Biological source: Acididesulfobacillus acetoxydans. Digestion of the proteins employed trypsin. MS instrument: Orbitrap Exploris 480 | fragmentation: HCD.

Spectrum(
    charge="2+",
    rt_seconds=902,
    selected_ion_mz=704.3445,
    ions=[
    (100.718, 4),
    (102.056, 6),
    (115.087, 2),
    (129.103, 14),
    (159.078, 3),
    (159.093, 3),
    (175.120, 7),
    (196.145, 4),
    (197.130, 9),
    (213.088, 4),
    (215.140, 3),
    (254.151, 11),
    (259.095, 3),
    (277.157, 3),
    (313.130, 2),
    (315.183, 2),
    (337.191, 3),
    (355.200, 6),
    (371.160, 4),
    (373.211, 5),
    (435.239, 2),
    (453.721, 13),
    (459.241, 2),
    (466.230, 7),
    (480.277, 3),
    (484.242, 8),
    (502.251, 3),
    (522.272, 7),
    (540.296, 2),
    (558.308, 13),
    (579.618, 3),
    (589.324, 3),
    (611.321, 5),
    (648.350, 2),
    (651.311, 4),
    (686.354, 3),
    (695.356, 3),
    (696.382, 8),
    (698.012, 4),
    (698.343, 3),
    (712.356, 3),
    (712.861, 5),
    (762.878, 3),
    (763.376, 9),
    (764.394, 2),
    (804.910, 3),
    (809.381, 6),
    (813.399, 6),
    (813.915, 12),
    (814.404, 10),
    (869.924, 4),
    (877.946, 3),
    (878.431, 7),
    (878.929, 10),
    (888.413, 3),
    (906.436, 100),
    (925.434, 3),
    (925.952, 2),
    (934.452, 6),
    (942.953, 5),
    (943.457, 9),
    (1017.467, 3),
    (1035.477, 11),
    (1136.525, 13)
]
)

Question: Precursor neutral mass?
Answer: Applying (m/z − 1.00728) × 2 yields 1406.674 Da.

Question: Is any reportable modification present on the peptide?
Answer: No modifications to list.

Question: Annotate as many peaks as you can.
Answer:
  102.06 immonium E
  159.08 b(2)
  175.12 y(1)
  197.13 internal-TL-18
  215.14 internal-TL
  254.15 b(3)-18
  355.20 b(4)-18
  373.21 b(4)
  435.24 y(3)
  453.72 y(8)^2
  484.24 b(5)-18
  502.25 b(5)
  522.27 y(4)
  651.31 y(5)
  809.38 y(7)
  888.41 y(8)-18
  906.44 y(8)
  1017.47 y(9)-18
  1035.48 y(9)
  1136.53 y(10)

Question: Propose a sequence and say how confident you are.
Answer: GTLTEPGTESPYR
How sure: very high